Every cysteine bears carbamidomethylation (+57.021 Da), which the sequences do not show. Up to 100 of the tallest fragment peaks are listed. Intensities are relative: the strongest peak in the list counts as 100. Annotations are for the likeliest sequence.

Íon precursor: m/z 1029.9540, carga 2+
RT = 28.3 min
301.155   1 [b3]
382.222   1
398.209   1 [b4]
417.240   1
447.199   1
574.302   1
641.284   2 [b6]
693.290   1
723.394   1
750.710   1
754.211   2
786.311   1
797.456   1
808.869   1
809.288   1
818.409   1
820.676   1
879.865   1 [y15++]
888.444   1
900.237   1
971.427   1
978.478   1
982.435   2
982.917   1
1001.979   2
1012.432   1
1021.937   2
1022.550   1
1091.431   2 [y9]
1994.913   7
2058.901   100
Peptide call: DGKPQDEVVYM[Oxidation]SAMEESK
Confidence: 35%
Next best: DGKPQDEVVYMSAM[Oxidation]EESK - 20%
The doubt is over which residue is modified.
Precursor neutral mass: 2057.893 Da

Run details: Organism of origin: Caulobacter vibrioides NA1000. Sample conditions: strain: NA1000; material: whole cells. Digestion enzyme: trypsin. Instrument = timsTOF Pro.